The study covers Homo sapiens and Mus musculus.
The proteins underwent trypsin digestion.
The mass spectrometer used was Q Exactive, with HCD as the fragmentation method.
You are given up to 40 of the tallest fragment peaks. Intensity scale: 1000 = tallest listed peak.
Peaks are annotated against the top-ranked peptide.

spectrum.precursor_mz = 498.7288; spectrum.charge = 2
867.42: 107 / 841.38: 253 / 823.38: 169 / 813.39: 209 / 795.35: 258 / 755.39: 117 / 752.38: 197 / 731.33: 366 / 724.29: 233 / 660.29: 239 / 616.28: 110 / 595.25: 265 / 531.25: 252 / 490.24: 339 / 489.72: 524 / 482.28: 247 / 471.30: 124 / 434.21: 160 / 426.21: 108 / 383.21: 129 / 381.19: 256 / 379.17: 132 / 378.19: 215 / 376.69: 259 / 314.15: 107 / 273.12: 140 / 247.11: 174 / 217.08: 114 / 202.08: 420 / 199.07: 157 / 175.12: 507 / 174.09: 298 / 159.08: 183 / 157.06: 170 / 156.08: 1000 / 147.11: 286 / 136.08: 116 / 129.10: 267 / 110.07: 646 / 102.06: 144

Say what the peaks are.
102.06 -> a(1) | 110.07 -> imm H | 156.08 -> y(1) | 217.08 -> a(2) | 376.69 -> y(7) 2+ | 381.19 -> y(4) | 434.21 -> y(8) 2+ | 489.72 -> precursor-H2O 2+ | 616.28 -> b(5) | 752.38 -> y(7) | 813.39 -> a(8) | 823.38 -> b(8)-H2O | 841.38 -> b(8) | 867.42 -> y(8)

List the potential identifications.
EDSQRPGAH
How sure: 95%

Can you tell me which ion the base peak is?
Ion y(1) is the peak at m/z 156.08: the last residue (H), charge 1+.

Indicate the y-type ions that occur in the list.
y1, y4, y7 and y8.

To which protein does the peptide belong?
Heterogeneous nuclear ribonucleoprotein A1 (HNRNPA1, P09651, Homo sapiens), residues 93 to 101 (other genes whose proteins hold it: 2).

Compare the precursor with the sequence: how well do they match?
Calc. m/z 498.7283, error +1.0 ppm.